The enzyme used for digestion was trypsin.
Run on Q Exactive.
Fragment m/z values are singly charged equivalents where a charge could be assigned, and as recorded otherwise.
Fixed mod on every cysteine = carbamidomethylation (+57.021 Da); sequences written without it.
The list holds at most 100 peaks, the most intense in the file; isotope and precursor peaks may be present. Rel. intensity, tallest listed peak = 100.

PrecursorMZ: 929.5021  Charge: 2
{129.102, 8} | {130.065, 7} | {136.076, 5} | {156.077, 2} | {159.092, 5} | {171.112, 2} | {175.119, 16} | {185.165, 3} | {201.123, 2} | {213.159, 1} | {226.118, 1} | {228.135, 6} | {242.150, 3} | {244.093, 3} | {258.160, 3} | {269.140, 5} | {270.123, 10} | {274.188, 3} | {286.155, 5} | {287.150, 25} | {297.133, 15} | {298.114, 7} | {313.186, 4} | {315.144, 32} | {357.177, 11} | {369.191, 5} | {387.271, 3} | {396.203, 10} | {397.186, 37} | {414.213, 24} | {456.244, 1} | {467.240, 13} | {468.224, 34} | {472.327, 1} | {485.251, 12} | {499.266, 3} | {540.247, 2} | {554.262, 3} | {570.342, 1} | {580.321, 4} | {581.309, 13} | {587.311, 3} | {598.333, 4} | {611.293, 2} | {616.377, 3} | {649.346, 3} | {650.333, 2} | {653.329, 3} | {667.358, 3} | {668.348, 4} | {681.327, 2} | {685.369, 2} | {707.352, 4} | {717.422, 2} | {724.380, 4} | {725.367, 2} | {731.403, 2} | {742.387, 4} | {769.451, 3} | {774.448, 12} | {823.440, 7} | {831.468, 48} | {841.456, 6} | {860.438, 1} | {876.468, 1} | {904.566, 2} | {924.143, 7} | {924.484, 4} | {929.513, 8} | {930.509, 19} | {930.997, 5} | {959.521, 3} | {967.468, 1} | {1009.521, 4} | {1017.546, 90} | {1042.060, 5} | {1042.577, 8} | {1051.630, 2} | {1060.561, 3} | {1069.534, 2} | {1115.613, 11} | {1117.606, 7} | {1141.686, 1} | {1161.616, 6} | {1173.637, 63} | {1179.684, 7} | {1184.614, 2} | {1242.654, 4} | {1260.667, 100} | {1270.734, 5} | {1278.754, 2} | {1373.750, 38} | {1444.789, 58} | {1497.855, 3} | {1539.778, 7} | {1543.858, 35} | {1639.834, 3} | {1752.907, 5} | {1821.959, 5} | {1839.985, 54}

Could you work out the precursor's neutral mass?
That works out to 1856.990 Da: (m/z − 1.00728) × 2.

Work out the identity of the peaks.
y1 +R: 175.119
y2 +V: 274.188
y3 +L: 387.271
y5 +TQ: 616.377
y6 +T: 717.422
y7 +G: 774.448
y8 +G: 831.468
y9 +W: 1017.546
y11 +GV: 1173.637
y12 +S: 1260.667
y13 +L: 1373.750
y14 +A: 1444.789
y15 +V: 1543.858
b2 +QW: 315.144
b3 +V: 414.213
b4 +A: 485.251
b5 +L: 598.333
b6 +S: 685.369
b7 +G: 742.387
b8 +V: 841.456
y12-H2O: 1242.654
b2-H2O: 297.133
b2-NH3: 298.114
b3-H2O: 396.203
b3-NH3: 397.186
b4-H2O: 467.240
b4-NH3: 468.224
b5-H2O: 580.321
b5-NH3: 581.309
b6-H2O: 667.358
b7-H2O: 724.380
b7-NH3: 725.367
b8-H2O: 823.440
b9-H2O: 1009.521
a2: 287.150
a5: 570.342
internal VA: 171.112
internal LV-CO: 185.165
internal LS: 201.123
internal LV: 213.159
internal QL: 242.150
internal WV-CO: 258.160
internal WV: 286.155
imm. W: 159.092

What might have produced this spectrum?
1) QWVALSGVWGGTTQLVR (confidence 99%)

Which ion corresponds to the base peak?
m/z 1260.667 is due to y12, that is, the last 12 residues (SGVWGGTTQLVR), charge 1+.

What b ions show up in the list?
b2, b3, b4, b5, b6, b7 and b8.

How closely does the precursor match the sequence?
The m/z calculates to 929.5021, so the error is 0.0 ppm.

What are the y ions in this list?
y1, y2, y3, y5, y6, y7, y8, y9, y11, y12, y13, y14 and y15.